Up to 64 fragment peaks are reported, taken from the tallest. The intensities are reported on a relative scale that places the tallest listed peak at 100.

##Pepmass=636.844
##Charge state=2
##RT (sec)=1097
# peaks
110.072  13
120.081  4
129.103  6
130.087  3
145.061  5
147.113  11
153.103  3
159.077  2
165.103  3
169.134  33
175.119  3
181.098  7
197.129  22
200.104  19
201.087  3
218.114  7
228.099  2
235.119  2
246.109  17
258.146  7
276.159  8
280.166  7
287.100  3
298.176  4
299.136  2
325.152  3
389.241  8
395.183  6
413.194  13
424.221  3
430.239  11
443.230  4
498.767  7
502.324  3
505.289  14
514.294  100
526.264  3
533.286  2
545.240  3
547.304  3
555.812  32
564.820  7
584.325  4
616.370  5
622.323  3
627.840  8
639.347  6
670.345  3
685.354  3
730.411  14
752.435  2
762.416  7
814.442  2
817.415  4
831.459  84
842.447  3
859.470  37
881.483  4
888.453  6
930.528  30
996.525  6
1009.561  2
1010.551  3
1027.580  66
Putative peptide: SGTPVTNNLLEK
Assignment confidence: almost certain, 99%
Chemical formula: C54H93N15O20; Source protein: Sperm acrosome-associated protein 9 (SPACA9, Q96E40); Location: 88-99; Measured neutral mass: 1271.673 Da; Residues the ladder does not order: S1-G2
Peaks accounted for:
y1-18	129.10
y1-17	130.09
b2	145.06
y1	147.11
int(GT)	159.08
int(PV-28)	169.13
int(PV)	197.13
a3	218.11
b3-18	228.10
b3	246.11
y2-18	258.15
y2	276.16
int(TPV-18)	280.17
int(TPV)	298.18
b4-18	325.15
y3	389.24
b5-18	424.22
int(TNNL)	443.23
y4	502.32
y9-18^2+	505.29
y9^2+	514.29
int(PVTNN)	526.26
y10-18^2+	555.81
y10^2+	564.82
y11-18^2+	584.33
y5	616.37
p-18^2+	627.84
int(PVTNNL)	639.35
y6	730.41
y7	831.46
y8	930.53
y9-17	1010.55
y9	1027.58

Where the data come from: Source species: Homo sapiens. Peptides were produced with trypsin as the protease. Mass spectrometer used: Orbitrap Fusion Lumos.